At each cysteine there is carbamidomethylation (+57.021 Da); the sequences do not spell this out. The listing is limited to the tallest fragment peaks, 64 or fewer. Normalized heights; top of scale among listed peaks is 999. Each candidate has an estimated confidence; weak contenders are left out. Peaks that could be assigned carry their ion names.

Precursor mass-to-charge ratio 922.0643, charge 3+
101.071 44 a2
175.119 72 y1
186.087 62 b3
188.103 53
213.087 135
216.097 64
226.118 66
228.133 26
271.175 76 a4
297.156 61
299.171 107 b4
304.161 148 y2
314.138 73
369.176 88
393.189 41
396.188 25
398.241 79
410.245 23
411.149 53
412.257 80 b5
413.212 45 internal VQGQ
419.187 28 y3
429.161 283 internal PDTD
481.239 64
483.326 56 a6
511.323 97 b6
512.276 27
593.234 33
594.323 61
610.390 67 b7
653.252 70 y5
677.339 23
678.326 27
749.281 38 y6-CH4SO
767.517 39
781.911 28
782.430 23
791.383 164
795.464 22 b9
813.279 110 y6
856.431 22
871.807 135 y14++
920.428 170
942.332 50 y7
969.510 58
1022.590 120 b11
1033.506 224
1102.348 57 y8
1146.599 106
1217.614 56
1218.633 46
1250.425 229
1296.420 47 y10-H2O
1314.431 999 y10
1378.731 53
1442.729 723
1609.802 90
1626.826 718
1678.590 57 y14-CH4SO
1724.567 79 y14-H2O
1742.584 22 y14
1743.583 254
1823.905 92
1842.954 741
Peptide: GAGLIVVQGQVPDTDPDCECSM(ox)DER
Conf.: confident, 99%
Modified residues: oxidation on M22
Chemical formula: C110H178N32O45S3
Calculated monoisotopic mass: 2763.1786 Da
Matched intensity: 38%
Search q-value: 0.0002
Order taken from the database: G1-G3, Q8-G9, Q10-V11, P12-D15, P16-D17, S21-M22
Probably mixed in: NTPSPQAILENANVM(ox)AR, 2+, precursor 921.46. Ions: b2 216.097, y3 393.189, y6 677.339, y7 791.383, y8 920.428, y9 1033.506, y15 1626.826

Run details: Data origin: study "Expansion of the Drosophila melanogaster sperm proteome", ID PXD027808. The sample material stems from Drosophila melanogaster. Digested with trypsin. Which instrument? Q Exactive.